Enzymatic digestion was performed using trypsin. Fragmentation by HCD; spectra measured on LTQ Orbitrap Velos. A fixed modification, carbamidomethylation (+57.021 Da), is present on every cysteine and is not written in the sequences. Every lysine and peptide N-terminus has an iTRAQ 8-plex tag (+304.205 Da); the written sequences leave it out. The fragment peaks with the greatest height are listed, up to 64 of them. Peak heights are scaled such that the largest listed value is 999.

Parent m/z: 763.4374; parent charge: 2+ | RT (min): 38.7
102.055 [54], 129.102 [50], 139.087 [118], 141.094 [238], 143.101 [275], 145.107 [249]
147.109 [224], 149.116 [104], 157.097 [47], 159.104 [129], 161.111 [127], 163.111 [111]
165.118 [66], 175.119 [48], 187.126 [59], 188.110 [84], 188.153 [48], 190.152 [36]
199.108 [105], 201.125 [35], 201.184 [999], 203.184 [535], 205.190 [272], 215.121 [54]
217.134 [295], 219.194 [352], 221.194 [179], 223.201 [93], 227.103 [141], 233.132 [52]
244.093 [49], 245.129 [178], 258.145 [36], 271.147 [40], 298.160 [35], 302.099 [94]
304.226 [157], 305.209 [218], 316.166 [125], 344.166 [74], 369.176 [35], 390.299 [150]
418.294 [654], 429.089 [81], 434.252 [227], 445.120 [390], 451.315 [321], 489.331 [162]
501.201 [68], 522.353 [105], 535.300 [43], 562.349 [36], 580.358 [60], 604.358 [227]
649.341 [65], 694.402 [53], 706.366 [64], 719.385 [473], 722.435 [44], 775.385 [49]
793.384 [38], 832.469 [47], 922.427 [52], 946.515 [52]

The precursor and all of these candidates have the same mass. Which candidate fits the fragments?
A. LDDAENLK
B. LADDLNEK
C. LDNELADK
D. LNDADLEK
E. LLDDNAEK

B, i.e. LADDLNEK. The counts of b and y ions that match are 3 for A, 9 for B, 2 for C, 4 for D and 4 for E.

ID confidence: 0.99
What each peak is: 418.294 = b1 | 719.385 = b4 | 451.315 = y1 | 604.358 = b3 | 305.209 = whole tag | 489.331 = b2 | 390.299 = a1 | 302.099 = int ADD | 580.358 = y2 | 102.055 = imm(E) | 694.402 = y3 | 946.515 = b6 | 832.469 = b5 | 562.349 = y2-H2O